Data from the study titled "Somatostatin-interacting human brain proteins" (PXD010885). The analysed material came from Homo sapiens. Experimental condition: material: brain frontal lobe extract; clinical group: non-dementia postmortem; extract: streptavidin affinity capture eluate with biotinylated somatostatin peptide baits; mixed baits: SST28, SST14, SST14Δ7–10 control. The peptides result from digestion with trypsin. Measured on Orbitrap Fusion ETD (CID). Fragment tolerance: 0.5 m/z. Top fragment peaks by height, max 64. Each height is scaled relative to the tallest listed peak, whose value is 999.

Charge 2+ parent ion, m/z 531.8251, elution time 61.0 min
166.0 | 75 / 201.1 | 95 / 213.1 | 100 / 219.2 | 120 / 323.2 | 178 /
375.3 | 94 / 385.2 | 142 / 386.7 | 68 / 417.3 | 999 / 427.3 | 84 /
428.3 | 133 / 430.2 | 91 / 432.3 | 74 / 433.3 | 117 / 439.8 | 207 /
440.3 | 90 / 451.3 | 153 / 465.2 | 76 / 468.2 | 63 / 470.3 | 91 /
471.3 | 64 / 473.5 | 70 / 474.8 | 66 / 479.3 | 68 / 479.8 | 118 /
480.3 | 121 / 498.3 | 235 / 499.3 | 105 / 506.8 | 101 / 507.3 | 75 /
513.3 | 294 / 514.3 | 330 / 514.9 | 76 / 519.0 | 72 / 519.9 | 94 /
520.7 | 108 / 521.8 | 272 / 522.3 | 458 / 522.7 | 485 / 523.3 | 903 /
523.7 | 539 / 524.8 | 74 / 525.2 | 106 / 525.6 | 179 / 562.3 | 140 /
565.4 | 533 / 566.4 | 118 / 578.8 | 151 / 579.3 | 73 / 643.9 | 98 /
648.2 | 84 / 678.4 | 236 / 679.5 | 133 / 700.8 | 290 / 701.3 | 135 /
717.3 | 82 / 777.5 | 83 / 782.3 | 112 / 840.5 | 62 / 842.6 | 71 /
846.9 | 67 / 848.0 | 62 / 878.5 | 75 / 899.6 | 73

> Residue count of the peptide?
The peptide is 7 residues long.

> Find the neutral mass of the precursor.
1061.636 Da, which is the difference m/z − 1.00728 multiplied by 2.

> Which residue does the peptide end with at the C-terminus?
K, that is, lysine.

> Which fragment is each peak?
y1+ +K[+304.2054] (451.3); y2+ +N (565.4); y3+ +L (678.4); y5+ +AE (878.5); y5++ (439.8); b4+ (385.2); b5+ +L (498.3); y1-H2O+ (433.3); b5-H2O+ (480.3); a5+ (470.3); p-H2O++ (523.3); p-NH3++ (523.7); b5+ isotope (499.3); y2+ isotope (566.4); y3+ isotope (679.5)

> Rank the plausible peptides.
LAAELNK[+304.2054]
Reliability: 0.90

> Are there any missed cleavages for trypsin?
No.

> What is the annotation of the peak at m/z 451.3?
The identity of the m/z 451.3 peak is y1+: the last residue (K), charge 1+.